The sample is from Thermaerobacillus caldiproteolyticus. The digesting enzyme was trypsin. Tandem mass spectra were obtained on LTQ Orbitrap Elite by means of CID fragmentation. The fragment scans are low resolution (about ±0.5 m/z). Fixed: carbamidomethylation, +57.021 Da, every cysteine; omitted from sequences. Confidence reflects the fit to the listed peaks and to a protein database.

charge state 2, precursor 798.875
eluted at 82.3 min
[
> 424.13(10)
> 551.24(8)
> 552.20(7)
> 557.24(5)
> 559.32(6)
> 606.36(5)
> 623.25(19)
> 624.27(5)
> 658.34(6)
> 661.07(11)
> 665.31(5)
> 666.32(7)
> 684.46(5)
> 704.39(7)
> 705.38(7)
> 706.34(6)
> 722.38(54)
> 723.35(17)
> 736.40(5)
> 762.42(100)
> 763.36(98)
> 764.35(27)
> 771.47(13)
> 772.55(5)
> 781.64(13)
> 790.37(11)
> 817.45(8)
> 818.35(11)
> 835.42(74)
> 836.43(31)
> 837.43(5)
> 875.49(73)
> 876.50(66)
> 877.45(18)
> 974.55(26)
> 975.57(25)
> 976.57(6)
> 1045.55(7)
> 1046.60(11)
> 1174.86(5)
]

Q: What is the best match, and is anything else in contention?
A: FEM[+15.9949]QAVLPNGDFGR
How sure: almost certain

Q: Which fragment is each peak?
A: b3 (424.13); y5 (551.24); b4 (552.20); b5-NH3 (606.36); b5 (623.25); b5 isotope (624.27); y12^2+ (661.07); y6 (665.31); b6-H2O (704.39); b6-NH3 (705.38); b6 (722.38); b6 isotope (723.35); y7 (762.42); b7-H2O (817.45); b7-NH3 (818.35); b7 (835.42); b7 isotope (836.43); y8 (875.49); y9 (974.55); y10 (1045.55); b9 (1046.60)

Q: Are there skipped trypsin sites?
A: None.

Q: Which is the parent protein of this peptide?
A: Alkyl hydroperoxide reductase subunit AhpC (HNR31_000931, A0A7W0BX40), residues 13 to 26.